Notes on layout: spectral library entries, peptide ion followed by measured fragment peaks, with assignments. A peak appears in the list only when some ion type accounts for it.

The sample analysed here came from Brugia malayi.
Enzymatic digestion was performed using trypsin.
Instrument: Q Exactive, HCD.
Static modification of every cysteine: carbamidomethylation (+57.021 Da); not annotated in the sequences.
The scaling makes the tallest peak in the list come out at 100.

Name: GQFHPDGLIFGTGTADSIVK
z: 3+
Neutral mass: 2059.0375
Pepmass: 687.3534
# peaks
101.071 (4.8) <imm(Q)>
110.071 (33.3) <imm(H)>
120.081 (100.0) <imm(F)>
129.102 (13.5) <y1-H2O>
130.086 (10.6) <y1-NH3>
131.081 (5.6) <internal GT-CO>
141.065 (9.7) <internal GT-H2O>
147.112 (13.1) <y1>
159.076 (9.2) <internal GT>
169.060 (6.1) <b2-NH3>
173.128 (7.7) <internal SI-CO>
177.101 (4.9) <internal FG-CO>
186.087 (16.2) <b2>
198.087 (6.0) <internal GTG-H2O>
201.123 (6.4) <internal SI>
205.096 (4.6) <internal FG>
213.086 (8.1) <internal PD>
216.097 (5.0) <internal GTG>
246.180 (9.0) <y2>
270.107 (9.9) <internal PDG>
437.236 (6.1) <y9-H2O++>
442.219 (7.3) <a4>
446.296 (7.6) <y4>
465.748 (5.7) <y10-H2O++>
470.212 (11.9) <b4>
539.281 (9.7) <y11-H2O++>
632.363 (7.0) <y6>
681.681 (5.5) <prec-NH3+++>
733.406 (6.8) <y7>
739.314 (5.2) <b7>
790.429 (13.0) <y8>
824.402 (9.9) <a8>
852.396 (28.6) <b8>
891.474 (5.4) <y9>
930.485 (9.1) <y10-H2O>
948.499 (11.3) <y10>
965.481 (26.3) <b9>
1077.555 (4.8) <y11-H2O>
1095.563 (5.0) <y11>
Assignment confidence: 99%

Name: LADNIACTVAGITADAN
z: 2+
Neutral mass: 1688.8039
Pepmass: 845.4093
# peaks
133.060 (100.0) <y1>
157.133 (26.5) <a2>
185.128 (25.9) <b2>
186.086 (13.3) <y2-H2O>
187.070 (72.9) <y2-NH3>
204.097 (31.9) <y2>
228.133 (18.0) <internal VAG>
258.107 (15.7) <internal ADA>
270.106 (16.7) <internal TAD-H2O>
288.117 (76.7) <internal TAD>
300.154 (12.7) <b3>
301.112 (25.4) <y3-H2O>
319.123 (14.2) <y3>
341.216 (12.7) <internal VAGI>
359.155 (35.7) <internal TADA>
386.202 (12.0) <a4>
397.170 (14.8) <b4-NH3>
414.197 (38.6) <b4>
491.208 (38.1) <y5>
510.253 (19.4) <b5-NH3>
527.278 (19.1) <b5>
661.312 (12.1) <y7>
732.349 (17.1) <y8>
741.319 (12.0) <b7-NH3>
958.457 (12.7) <b9>
1029.495 (16.5) <b10>
1086.522 (21.8) <b11>
1199.599 (15.1) <b12>
Assignment confidence: 99%

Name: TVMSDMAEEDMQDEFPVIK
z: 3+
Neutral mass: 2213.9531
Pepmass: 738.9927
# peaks
101.071 (18.3) <imm(Q)>
102.055 (21.0) <imm(E)>
104.053 (52.0) <imm(M)>
120.081 (62.5) <imm(F)>
129.102 (28.7) <y1-H2O>
130.086 (24.1) <y1-NH3>
147.112 (34.0) <y1>
169.133 (33.9) <internal PV-CO>
173.092 (7.1) <internal AE-CO>
173.128 (100.0) <a2>
175.089 (6.6) <internal MA-CO>
183.112 (6.4) <b2-H2O>
197.128 (39.5) <internal PV>
201.086 (13.2) <internal AE>
201.123 (45.4) <b2>
203.084 (5.4) <internal MA>
217.081 (6.0) <internal ED-CO>
219.079 (17.8) <internal MS>
227.065 (12.0) <internal ED-H2O>
242.186 (6.1) <y2-H2O>
244.092 (11.8) <internal QD>
245.076 (13.9) <internal ED>
247.073 (9.5) <internal DM>
260.196 (29.5) <y2>
310.212 (10.5) <internal PVI>
316.095 (9.8) <internal MSD-H2O>
334.105 (22.1) <internal MSD>
359.264 (5.5) <y3>
373.134 (6.8) <internal QDE>
405.142 (7.7) <internal SDMA>
456.316 (54.4) <y4>
516.212 (6.5) <b5-H2O>
603.384 (16.9) <y5>
718.286 (5.4) <b7-H2O>
732.426 (10.2) <y6>
736.297 (6.0) <b7>
847.455 (31.4) <y7>
958.482 (7.6) <y8-NH3>
975.512 (12.8) <y8>
1109.403 (11.3) <b10>
Assignment confidence: 99%

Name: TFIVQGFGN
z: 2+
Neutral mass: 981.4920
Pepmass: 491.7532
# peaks
101.071 (8.5) <imm(Q)>
116.034 (2.5) <y1-NH3>
120.080 (100.0) <imm(F)>
133.060 (30.9) <y1>
173.055 (28.4) <y2-NH3>
177.101 (13.7) <internal GF-CO>
185.164 (9.1) <internal IV-CO>
186.087 (3.1) <internal QG>
190.081 (17.6) <y2>
205.096 (6.8) <internal GF>
213.159 (4.6) <internal IV>
221.127 (51.7) <a2>
228.133 (4.5) <internal VQ>
231.112 (2.3) <b2-H2O>
233.164 (25.4) <internal FI-CO>
249.122 (37.5) <b2>
261.158 (22.2) <internal FI>
262.117 (3.5) <internal GFG>
285.155 (3.2) <internal VQG>
333.154 (3.6) <internal QGF>
337.149 (2.4) <y3>
360.226 (3.7) <internal FIV>
362.206 (13.7) <b3>
376.160 (4.5) <y4-H2O>
394.170 (2.9) <y4>
461.273 (2.4) <b4>
522.228 (2.6) <y5>
Assignment confidence: 99%